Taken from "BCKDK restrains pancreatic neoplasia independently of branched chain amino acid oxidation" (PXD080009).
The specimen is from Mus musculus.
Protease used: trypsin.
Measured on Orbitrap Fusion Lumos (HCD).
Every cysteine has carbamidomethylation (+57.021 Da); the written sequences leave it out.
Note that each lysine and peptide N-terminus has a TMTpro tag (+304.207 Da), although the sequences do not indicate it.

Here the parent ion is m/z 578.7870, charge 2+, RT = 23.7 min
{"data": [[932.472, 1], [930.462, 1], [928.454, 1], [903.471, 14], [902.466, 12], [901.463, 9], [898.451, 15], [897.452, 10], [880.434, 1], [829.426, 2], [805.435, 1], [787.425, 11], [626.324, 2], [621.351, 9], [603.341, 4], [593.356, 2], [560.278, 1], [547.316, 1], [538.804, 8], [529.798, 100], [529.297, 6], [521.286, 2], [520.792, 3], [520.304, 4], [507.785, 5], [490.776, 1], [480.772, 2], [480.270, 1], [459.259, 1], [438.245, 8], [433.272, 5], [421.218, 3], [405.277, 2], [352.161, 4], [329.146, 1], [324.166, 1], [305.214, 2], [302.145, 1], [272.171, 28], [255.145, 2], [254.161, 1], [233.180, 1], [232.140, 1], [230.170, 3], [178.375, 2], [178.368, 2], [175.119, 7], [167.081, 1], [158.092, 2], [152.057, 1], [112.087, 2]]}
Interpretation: QSTPS[Phospho]PR (0.98)
Theoretical neutral mass: 1155.5610 Da | Intensity explained: 61% | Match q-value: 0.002 | From protein: PALM2-AKAP2 fusion protein (Pakap, O54931) | Residues: 960-966 | Protein's organism: Mus musculus | Measured neutral mass: 1155.559 Da
Annotation: 529.798 is prec-H3PO4++, 272.171 is y2+, 787.425 is b5-H3PO4+, 621.351 is b3+, 438.245 is y4-H3PO4+, 175.119 is y1+, 433.272 is b1+, 520.304 is b2+, 603.341 is b3-H2O+, 158.092 is y1-NH3+, 255.145 is y2-NH3+, 626.324 is y6-H3PO4+, 405.277 is a1+, 305.214 is cleaved tag, 593.356 is a3+, 112.087 is R-NH3 immonium, 254.161 is y2-H2O+